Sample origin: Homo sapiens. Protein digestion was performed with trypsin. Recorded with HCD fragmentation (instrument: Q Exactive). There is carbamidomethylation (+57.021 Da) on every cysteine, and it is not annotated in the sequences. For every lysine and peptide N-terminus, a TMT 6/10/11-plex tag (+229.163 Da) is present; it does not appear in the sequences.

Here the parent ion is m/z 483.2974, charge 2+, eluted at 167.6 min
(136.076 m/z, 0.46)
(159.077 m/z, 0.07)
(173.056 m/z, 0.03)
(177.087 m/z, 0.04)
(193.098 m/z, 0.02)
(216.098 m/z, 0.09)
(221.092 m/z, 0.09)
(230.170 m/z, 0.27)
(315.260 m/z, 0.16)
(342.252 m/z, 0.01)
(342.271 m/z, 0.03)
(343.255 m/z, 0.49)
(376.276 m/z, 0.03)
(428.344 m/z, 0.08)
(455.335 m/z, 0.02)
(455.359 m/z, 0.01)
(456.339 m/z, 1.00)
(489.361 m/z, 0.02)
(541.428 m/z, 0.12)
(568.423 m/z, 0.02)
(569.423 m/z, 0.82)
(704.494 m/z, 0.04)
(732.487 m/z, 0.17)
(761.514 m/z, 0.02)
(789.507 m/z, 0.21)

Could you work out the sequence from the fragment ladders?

Precursor m/z 483.2974, charge 2+, neutral mass 964.580 Da.

Start at 1.007 (a proton) and follow the b series from the N-terminus:
b1 343.255: +342.248 = L/I with the terminal +229.16
b2 456.339: +113.084 = L/I
b3 569.423: +113.084 = L/I
b4 732.487: +163.064 = Y
b5 789.507: +57.020 = G
From the last b ion to the whole peptide (MH+, less water): 158.07 = a mass that would fit A + S, or G + T

What the steps support is LLLYG[gap 158.07]; they leave the rest open. Any L could be I.

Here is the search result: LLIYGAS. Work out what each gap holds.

- AS: calculated 158.069, observed 158.07
The whole peptide comes to 964.580 Da, against 964.580 measured.

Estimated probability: 95%
Interpreted peaks: Imm-Y 136.076 | y2-H2O 159.077 | y2 177.087 | internal YG-CO 193.098 | y3-H2O 216.098 | internal YG 221.092 | cleaved tag 230.170 | a1 315.260 | b1 343.255 | a2 428.344 | b2 456.339 | a3 541.428 | b3 569.423 | a4 704.494 | b4 732.487 | a5 761.514 | b5 789.507